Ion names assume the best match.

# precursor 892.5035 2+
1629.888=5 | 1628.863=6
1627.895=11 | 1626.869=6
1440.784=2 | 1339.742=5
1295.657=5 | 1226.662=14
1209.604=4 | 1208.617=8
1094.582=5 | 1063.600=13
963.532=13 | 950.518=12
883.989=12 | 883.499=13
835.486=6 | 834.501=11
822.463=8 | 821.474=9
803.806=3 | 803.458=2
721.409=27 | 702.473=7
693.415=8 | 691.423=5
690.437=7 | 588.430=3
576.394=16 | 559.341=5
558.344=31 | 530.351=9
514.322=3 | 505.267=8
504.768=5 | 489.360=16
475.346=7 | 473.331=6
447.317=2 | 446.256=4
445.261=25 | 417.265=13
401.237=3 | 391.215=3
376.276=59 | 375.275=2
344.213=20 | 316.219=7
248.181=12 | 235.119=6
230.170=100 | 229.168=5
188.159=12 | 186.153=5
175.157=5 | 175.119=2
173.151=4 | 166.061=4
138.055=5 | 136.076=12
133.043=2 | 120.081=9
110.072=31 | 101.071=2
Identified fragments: 376.276 -> y1 +K[TMT6plex], 489.360 -> y2 +L, 576.394 -> y3 +S, 690.437 -> y4 +N, 821.474 -> y5 +M, 950.518 -> y6 +E, 1063.600 -> y7 +L, 1226.662 -> y8 +Y, 1339.742 -> y9 +L, 1440.784 -> y10 +T, 344.213 -> b1 +[TMT6plex]-N, 445.261 -> b2 +T, 558.344 -> b3 +L, 721.409 -> b4 +Y, 834.501 -> b5 +L, 963.532 -> b6 +E, 1094.582 -> b7 +M, 1208.617 -> b8 +N, 1295.657 -> b9 +S, 803.458 -> y5-H2O, 316.219 -> a1, 417.265 -> a2, 530.351 -> a3, 693.415 -> a4, 883.499 -> p-H2O^2, 883.989 -> p-NH3^2, 136.076 -> Y immonium, 230.170 -> whole tag
Candidates:
#1 [TMT6plex]-NTLYLEMNSLK[TMT6plex] (confident, 99%)
Modifications: a TMT 6/10/11-plex tag on the N-terminus and a TMT 6/10/11-plex tag on K11; Elemental formula: C74[13C]8H136N16[15N]2O23S; Calculated mass: 1782.9956 Da; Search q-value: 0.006; Protein: IgH variable region (A0A291NGW7); Residues: 96-106; Taxon: Felis catus; Neutral mass: 1782.992 Da; Order not fixed by the main ion series: none

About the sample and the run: The sample material stems from Felis catus. Cleaved with trypsin. Instrument | Q Exactive.